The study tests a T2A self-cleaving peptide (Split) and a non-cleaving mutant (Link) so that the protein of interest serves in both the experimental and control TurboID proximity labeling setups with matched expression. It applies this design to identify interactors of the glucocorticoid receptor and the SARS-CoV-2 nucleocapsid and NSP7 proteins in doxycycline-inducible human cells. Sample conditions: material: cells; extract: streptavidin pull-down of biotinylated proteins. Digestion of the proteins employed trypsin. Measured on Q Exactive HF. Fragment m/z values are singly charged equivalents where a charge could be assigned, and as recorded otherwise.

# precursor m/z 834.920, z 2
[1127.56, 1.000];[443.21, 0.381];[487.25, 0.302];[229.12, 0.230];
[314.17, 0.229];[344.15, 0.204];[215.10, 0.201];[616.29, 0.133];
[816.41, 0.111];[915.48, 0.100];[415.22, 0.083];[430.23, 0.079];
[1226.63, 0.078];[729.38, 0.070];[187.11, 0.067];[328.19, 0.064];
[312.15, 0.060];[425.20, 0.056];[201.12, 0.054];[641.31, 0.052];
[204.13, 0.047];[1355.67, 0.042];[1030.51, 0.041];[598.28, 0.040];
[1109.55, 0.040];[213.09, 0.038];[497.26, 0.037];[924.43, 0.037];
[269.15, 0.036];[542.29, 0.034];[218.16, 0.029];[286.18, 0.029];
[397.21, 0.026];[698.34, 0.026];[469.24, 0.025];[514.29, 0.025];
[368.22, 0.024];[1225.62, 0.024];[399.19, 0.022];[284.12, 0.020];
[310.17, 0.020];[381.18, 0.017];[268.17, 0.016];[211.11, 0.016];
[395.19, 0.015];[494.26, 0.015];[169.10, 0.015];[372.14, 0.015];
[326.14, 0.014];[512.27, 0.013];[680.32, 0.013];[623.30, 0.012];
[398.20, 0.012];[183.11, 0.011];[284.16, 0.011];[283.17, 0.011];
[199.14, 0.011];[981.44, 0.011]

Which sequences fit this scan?
#1 VDVEVPDVSLEGPEGK [secure]

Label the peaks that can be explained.
183.11 = int SL-H2O; 187.11 = a(2); 201.12 = int SL; 204.13 = y(2); 211.11 = int VE-H2O; 213.09 = int PD; 215.10 = b(2); 229.12 = int VE; 284.12 = int EGP; 286.18 = a(3); 310.17 = int VEV-H2O; 312.15 = int VPD; 314.17 = b(3); 326.14 = int DVE-H2O; 328.19 = int VEV; 344.15 = int DVE; 397.21 = int LEGP; 399.19 = int PDVS; 415.22 = a(4); 425.20 = b(4)-H2O; 430.23 = y(4); 443.21 = b(4); 469.24 = y(5)-H2O; 487.25 = y(5); 512.27 = int PDVSL; 514.29 = a(5); 542.29 = b(5); 598.28 = y(6)-H2O; 616.29 = y(6); 641.31 = int PDVSLE; 729.38 = y(7); 816.41 = y(8); 915.48 = y(9); 1030.51 = y(10); 1109.55 = y(11)-H2O; 1127.56 = y(11); 1226.63 = y(12); 1355.67 = y(13)

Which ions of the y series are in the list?
y2, y4, y5, y6, y7, y8, y9, y10, y11, y12 and y13.

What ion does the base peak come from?
The peak at m/z 1127.56 comes from y(11), that is, the last 11 residues (PDVSLEGPEGK), charge 1+.

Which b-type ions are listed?
b2, b3, b4 and b5.

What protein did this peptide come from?
Neuroblast differentiation-associated protein AHNAK (AHNAK, Q09666), residues 1290 to 1305.